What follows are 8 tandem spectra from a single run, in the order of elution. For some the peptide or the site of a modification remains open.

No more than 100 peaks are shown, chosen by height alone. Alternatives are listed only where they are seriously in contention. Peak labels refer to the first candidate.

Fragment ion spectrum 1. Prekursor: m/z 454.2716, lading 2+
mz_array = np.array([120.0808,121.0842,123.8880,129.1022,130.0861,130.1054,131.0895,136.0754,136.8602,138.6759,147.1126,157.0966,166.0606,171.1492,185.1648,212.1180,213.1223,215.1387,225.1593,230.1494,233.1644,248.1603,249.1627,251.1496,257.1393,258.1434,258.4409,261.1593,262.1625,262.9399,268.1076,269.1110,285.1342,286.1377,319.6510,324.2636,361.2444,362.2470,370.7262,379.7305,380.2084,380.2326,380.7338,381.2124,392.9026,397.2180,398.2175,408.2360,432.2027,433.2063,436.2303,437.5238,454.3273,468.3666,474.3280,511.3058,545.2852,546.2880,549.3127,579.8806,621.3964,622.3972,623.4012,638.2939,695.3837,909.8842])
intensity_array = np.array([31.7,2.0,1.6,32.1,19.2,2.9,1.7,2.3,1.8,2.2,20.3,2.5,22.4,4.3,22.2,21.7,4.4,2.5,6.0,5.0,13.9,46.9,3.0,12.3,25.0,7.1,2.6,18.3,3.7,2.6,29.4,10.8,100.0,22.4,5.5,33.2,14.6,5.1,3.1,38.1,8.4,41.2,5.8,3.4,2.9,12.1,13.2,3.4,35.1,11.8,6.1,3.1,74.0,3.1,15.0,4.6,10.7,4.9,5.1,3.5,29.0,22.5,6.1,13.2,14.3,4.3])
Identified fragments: y1+ +K (147.11), y2+ +T (248.16), y3+ +I (361.24), y4+ +L (474.33), y5+ +F (621.40), y6++ +H (379.73), b2+ +FH (285.13), b3+ +F (432.20), b4+ +L (545.29), b6++ +IT (380.21), y1-H2O+ (129.10), y1-NH3+ (130.09), y2-H2O+ (230.15), y6-H2O++ (370.73), a2+ (257.14), IT internal (215.14), FL-CO internal (233.16), FL internal (261.16), HFL internal (398.22), HFLI internal (511.31), imm F (120.08), imm F iso1 (121.08), y1-H2O+ iso1 (130.11), y1-NH3+ iso1 (131.09), y2+ iso1 (249.16), a2+ iso1 (258.14), FL internal iso1 (262.16), b2+ iso1 (286.14), y3+ iso1 (362.25), y6++ iso1 (380.23), y6++ iso2 (380.73), b3+ iso1 (433.21), b4+ iso1 (546.29), y5+ iso1 (622.40), y5+ iso2 (623.40)
Plausible peptides:
1. FHFLITK selected as M+2 | 0.99
Modified residues: none
Theoretical neutral mass: 904.5171 Da
Protein: SirA family protein (THSYN_17315, A0A2K8UAU5)
Residues: 68-74
Species: Candidatus Thiodictyon

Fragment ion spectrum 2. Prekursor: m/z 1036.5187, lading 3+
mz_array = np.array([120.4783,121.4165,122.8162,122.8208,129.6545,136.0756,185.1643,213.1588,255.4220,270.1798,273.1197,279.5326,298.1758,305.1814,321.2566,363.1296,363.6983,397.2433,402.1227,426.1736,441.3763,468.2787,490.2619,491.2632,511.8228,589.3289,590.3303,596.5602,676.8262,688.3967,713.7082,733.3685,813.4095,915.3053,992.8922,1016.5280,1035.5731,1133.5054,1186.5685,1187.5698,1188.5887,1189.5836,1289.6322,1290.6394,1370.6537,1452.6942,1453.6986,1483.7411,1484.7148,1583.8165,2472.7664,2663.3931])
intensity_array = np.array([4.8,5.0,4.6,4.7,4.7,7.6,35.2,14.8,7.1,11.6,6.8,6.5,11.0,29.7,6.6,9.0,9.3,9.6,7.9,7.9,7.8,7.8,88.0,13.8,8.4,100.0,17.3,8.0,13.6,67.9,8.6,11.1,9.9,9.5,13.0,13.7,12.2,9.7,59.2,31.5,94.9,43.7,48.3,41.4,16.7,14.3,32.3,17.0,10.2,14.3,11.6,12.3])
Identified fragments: y3+ +SAK (305.18), y5+ +GQ (490.26), y6+ +V (589.33), y7+ +V (688.40), y10+ +NDV (1016.53), y12+ +GD (1188.59), y13+ +T (1289.63), y14+ +Y (1452.69), b2+ +VI (213.16), b11+ (1186.57), b13+ +PS (1370.65), b14+ +I (1483.74), b13-H2O++ (676.83), b14-H2O++ (733.37), a2+ (185.16), GQS internal (273.12), PSI internal (298.18), PSIV internal (397.24), GDND internal (402.12), PSIVA internal (468.28), imm Y (136.08), y5+ iso1 (491.26), y6+ iso1 (590.33), b11+ iso1 (1187.57), y12+ iso1 (1189.58), y13+ iso1 (1290.64), y14+ iso1 (1453.70)
Plausible peptides:
1. VIENAEGDRTTPSIVAYTGDNDVVVGQSAK selected as M+2 | 0.90
Modified residues: none
Theoretical neutral mass: 3104.5262 Da
Protein: Chaperone protein DnaK (dnaK, A0A2K8UEL3)
Residues: 26-55
Species: Candidatus Thiodictyon

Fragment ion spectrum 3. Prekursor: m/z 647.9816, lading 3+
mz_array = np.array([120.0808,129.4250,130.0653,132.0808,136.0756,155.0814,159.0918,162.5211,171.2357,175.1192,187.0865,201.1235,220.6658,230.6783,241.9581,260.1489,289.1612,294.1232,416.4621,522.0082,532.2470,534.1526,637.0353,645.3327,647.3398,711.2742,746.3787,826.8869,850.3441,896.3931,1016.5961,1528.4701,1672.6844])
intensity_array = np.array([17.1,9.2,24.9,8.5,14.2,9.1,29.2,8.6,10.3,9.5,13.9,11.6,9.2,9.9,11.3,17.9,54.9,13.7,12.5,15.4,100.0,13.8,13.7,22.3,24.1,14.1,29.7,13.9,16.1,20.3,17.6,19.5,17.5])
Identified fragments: y1+ +R (175.12), y2+ +N (289.16), y5+ +GAD (532.25), y6+ +L (645.33), y7+ +T (746.38), b9+ (896.39), b16++ (826.89), PG internal (155.08), imm F (120.08), imm W (159.09)
Plausible peptides:
1. FPGEHGGVDIWTLGADNR selected as M+1 | 0.90
Modified residues: none
Theoretical neutral mass: 1939.9177 Da
Protein: Type II secretion system core protein G (THSYN_02500, A0A2K8U2Y1)
Residues: 111-128
Species: Candidatus Thiodictyon

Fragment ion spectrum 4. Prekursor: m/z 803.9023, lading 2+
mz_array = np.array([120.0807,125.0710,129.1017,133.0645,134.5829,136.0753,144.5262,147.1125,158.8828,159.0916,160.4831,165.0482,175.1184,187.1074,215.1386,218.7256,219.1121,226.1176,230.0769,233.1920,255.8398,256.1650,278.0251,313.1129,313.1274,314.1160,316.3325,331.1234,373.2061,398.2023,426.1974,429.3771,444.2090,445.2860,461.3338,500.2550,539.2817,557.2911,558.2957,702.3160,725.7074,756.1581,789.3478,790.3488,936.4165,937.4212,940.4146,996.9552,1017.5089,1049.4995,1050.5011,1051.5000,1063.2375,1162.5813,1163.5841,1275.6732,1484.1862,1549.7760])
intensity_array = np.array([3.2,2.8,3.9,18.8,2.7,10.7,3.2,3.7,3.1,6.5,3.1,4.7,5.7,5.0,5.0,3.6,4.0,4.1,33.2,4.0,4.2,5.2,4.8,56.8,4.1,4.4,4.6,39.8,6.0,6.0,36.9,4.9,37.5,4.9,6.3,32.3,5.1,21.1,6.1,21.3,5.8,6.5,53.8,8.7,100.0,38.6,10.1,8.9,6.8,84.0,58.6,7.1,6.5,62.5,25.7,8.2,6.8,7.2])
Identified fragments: y1+ +R (175.12), y5+ (500.26), y7+ +SD (702.32), y8+ +S (789.35), y9+ +F (936.42), y10+ +I (1049.50), y11+ +I (1162.58), y12+ +L (1275.67), b2+ +DN (230.08), b3+ +T (331.12), b4+ +L (444.21), b5+ +I (557.29), b3-H2O+ (313.11), b4-H2O+ (426.20), b5-H2O+ (539.28), TL internal (215.14), imm F (120.08), b3-H2O+ iso1 (314.12), b5+ iso1 (558.30), y8+ iso1 (790.35), y9+ iso1 (937.42), y10+ iso1 (1050.50), y10+ iso2 (1051.50), y11+ iso1 (1163.58)
Plausible peptides:
1. DNTLIIFSSDNGGPR selected as M+1 | 0.99
Modified residues: none
Theoretical neutral mass: 1604.7794 Da
Protein: Sulfatase (THSYN_06995, A0A2K8U573)
Residues: 272-286
Species: Candidatus Thiodictyon

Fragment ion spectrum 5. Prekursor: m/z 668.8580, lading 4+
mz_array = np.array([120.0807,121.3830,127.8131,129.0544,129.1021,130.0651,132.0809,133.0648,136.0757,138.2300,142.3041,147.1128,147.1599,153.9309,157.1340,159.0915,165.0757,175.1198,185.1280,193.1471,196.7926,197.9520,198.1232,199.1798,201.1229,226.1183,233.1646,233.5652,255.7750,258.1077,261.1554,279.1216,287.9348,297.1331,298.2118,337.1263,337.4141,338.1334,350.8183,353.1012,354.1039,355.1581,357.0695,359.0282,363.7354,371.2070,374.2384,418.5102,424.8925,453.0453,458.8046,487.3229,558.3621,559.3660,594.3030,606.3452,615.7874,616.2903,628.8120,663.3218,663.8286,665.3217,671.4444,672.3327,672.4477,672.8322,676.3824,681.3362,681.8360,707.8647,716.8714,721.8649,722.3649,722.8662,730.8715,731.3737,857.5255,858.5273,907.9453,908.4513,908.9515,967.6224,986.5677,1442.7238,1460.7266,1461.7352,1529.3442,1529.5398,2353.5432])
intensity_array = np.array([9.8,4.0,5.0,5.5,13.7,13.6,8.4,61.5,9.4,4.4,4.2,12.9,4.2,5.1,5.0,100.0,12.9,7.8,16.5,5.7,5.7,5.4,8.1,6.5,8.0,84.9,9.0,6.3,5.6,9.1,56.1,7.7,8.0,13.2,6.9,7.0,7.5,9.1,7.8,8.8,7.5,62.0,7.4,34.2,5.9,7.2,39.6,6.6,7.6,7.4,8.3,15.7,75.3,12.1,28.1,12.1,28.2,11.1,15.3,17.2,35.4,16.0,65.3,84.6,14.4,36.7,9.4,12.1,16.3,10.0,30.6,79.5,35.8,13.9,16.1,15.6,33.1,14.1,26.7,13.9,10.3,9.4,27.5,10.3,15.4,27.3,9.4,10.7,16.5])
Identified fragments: y1+ +K (147.11), y2+ +N (261.16), y3+ +I (374.24), y4+ +I (487.32), y5+ +A (558.36), y6+ +L (671.44), y7+ +W (857.53), y8+ +E (986.57), y10++ +PQ (606.35), b6+ (676.38), b11++ (594.30), b13++ +SS (681.34), b14+ +V (1460.73), b14++ (730.87), b17++ +PQE (907.95), y1-H2O+ (129.10), b12-H2O++ (628.81), b13-H2O++ (672.33), b14-H2O+ (1442.72), b14-H2O++ (721.86), LA-CO internal (157.13), LA internal (185.13), PQ-CO internal (198.12), PQ internal (226.12), QE internal (258.11), LAI internal (298.21), PQE internal (355.16), WLA internal (371.21), imm W (159.09), y5+ iso1 (559.37), y6+ iso1 (672.45), b13-H2O++ iso1 (672.83), b13++ iso1 (681.84), b14-H2O++ iso1 (722.36), b14-H2O++ iso2 (722.87), b14++ iso1 (731.37), y7+ iso1 (858.53), b17++ iso1 (908.45), b17++ iso2 (908.95), b14+ iso1 (1461.74)
Plausible peptides:
1. IPNTHLVMHGSSSVPQEWLAIINK selected as M+1 | 0.99
Modified residues: none
Theoretical neutral mass: 2670.3952 Da
Protein: Fructose-1,6-bisphosphate aldolase (THSYN_04835, A0A2K8U429)
Residues: 224-247
Species: Candidatus Thiodictyon

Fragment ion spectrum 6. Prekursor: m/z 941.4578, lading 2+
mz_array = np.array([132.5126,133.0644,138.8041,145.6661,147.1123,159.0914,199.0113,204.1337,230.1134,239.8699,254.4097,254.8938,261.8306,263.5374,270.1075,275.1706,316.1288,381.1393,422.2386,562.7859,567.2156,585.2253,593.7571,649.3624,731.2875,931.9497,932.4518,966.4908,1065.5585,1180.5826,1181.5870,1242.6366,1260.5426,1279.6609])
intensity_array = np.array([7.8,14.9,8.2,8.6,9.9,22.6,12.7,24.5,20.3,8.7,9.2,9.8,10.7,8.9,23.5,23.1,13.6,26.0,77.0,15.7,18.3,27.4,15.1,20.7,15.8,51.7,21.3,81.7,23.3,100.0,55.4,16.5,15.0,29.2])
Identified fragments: y1+ +K (147.11), y2+ +G (204.13), y3+ +A (275.17), y4+ +F (422.24), y6+ +QV (649.36), y9+ +TTD (966.49), y10+ +V (1065.56), y11+ +D (1180.58), y12+ +V (1279.66), b3-NH3+ (270.11), b5-NH3+ (585.23), precursor-H2O++ (931.95), EW internal (316.13), imm W (159.09), precursor-H2O++ iso1 (932.45), y11+ iso1 (1181.59)
Plausible peptides:
1. QGTEWVDVTTDQVFAGK selected as M+1 | 0.99
Modified residues: none
Theoretical neutral mass: 1879.8952 Da
Protein: Glutathione peroxidase (THSYN_16975, A0A2K8UAA4)
Residues: 19-35
Species: Candidatus Thiodictyon

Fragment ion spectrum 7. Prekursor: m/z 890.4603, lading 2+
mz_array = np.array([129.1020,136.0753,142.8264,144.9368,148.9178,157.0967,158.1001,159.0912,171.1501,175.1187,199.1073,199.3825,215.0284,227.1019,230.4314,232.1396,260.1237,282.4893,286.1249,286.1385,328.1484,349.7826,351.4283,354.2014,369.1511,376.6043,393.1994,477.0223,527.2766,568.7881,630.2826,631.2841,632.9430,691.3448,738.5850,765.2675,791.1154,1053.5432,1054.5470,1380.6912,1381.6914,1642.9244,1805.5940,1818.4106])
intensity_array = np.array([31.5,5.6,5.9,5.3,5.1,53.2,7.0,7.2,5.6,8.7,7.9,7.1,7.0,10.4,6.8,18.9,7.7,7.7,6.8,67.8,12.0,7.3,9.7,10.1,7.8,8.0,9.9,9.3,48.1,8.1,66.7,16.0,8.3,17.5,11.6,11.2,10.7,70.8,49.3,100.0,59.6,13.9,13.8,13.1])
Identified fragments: y1+ +R (175.12), y9+ (1053.54), y9++ (527.28), y12+ +PET (1380.69), b2+ +GV (157.10), b3+ +E (286.14), a2+ (129.10), TP internal (199.11), PE internal (227.10), PET internal (328.15), imm W (159.09), b2+ iso1 (158.10), y9+ iso1 (1054.55), y12+ iso1 (1381.69)
Plausible peptides:
1. GVELPETPPWVAAEQR selected as M+1 | 0.70

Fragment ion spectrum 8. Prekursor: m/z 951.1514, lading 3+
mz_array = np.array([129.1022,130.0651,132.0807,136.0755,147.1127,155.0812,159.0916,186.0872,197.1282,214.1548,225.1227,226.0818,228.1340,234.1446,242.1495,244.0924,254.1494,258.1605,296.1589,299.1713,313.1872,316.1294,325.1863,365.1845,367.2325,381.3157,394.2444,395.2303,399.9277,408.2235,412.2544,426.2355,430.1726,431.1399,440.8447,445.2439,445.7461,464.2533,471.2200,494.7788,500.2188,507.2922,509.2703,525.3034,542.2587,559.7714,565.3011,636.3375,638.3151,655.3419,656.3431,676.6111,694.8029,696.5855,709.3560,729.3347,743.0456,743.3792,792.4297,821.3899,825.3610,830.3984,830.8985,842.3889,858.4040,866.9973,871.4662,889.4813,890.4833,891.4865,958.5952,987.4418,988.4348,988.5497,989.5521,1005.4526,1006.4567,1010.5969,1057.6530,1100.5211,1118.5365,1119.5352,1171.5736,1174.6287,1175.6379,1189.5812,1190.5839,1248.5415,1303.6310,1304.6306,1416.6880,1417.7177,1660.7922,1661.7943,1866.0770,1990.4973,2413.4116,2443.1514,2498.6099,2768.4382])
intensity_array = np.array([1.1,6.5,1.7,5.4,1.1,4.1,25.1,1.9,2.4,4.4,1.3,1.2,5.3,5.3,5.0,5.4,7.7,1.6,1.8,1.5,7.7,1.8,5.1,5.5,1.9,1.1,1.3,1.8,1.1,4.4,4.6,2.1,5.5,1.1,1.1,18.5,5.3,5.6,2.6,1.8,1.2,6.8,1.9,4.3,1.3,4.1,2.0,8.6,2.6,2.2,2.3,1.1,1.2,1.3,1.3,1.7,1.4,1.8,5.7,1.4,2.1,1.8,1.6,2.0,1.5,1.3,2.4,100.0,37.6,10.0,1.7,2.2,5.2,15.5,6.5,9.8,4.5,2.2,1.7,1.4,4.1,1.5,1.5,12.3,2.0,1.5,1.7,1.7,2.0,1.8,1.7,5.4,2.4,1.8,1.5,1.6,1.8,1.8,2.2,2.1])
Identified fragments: y1+ +K (147.11), y2+ +S (234.14), y3+ +M (365.18), y4+ +V (464.25), y5+ +T (565.30), y6+ +A (636.34), y8+ +GV (792.43), y9+ +P (889.48), y9++ (445.24), y10+ +V (988.55), y10++ (494.78), b2+ +QL (242.15), b3+ +A (313.19), b4+ +V (412.25), b8+ (842.39), b9+ +Y (1005.45), b10+ +L (1118.54), b11+ +A (1189.58), b13+ +NL (1416.69), y1-H2O+ (129.10), y9-H2O+ (871.47), b2-NH3+ (225.12), b3-NH3+ (296.16), b4-H2O+ (394.24), b4-NH3+ (395.23), b5-H2O+ (509.27), b6-H2O+ (638.32), b8-NH3+ (825.36), b9-H2O+ (987.44), b9-NH3+ (988.43), b10-H2O+ (1100.52), a2+ (214.15), PG internal (155.08), AN internal (186.09), VP internal (197.13), NE-H2O internal (226.08), NL internal (228.13), NE internal (244.09), VPG internal (254.15), LAN internal (299.17), PGVA internal (325.19), PGVAT internal (426.24), DEEG internal (431.14), NLNE internal (471.22), PGVATV internal (525.30), imm Y (136.08), imm W (159.09), y9++ iso1 (445.75), y9+ iso1 (890.48), y9+ iso2 (891.49), y10+ iso1 (989.55), b9+ iso1 (1006.46), b10+ iso1 (1119.54), b11+ iso1 (1190.58)
Plausible peptides:
1. QLAVDEEGYLANLNEW(+15.99)VPGVATVMSK selected as M+2 | 0.90
Modified residues: oxidation on W16
Theoretical neutral mass: 2848.3953 Da
Protein: Sulfurtransferase (THSYN_22520, A0A2K8UCX9)
Residues: 11-36
Species: Candidatus Thiodictyon

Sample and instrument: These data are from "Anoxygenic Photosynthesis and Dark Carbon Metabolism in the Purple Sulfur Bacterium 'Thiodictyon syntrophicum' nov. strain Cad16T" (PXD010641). The biological material was derived from Candidatus Thiodictyon syntrophicum str. Cad16. Sample details: strain: Cad16T; genome: GCA_002813775.1; material: cells from in situ dialysis bag culture; medium: autotrophic Pfennig's medium II; setting: Lake Cadagno chemocline, in situ. Peptides were generated by digestion with trypsin. Fragmentation: HCD; instrument: Q Exactive.